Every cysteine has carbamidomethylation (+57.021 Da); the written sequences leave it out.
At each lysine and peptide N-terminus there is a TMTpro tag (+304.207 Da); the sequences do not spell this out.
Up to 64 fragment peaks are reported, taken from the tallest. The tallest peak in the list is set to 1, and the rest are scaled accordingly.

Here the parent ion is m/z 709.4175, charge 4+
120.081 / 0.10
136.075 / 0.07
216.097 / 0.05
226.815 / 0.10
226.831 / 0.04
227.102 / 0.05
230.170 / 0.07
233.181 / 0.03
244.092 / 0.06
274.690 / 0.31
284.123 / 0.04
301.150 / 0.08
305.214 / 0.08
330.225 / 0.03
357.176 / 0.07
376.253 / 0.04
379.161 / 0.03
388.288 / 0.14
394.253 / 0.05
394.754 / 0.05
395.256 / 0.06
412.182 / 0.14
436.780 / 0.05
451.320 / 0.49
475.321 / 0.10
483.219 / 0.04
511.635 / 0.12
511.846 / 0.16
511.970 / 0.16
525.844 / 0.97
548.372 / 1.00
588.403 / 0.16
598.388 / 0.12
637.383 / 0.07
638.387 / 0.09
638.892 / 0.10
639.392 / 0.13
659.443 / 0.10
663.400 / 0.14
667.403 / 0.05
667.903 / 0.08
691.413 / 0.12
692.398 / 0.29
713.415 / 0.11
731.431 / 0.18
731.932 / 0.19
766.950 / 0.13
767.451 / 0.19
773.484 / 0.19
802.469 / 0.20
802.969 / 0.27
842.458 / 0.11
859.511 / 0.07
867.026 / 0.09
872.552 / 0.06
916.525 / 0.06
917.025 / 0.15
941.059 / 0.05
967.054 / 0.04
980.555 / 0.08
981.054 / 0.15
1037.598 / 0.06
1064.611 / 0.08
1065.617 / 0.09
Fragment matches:
120.081 imm(F)
305.214 cleaved tag
451.320 y1
475.321 b2
588.403 b3
598.388 y2
659.443 b4
713.415 y3
773.484 b5
842.458 y4
867.026 b11(2+)
872.552 b6
Proposed sequence: VAIANVLKEEGFIEDFK (prob. 99%)
Molecular formula: C113[13C]21H215N23[15N]6O36
Error: -0.1 ppm
Intensity explained: 19%
Neutral mass: 2833.641 Da
Stretches of unproven order: V1-A2, L7-G11, F12-I13

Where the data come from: Proteolysis was carried out with trypsin. Run on Orbitrap Fusion Lumos.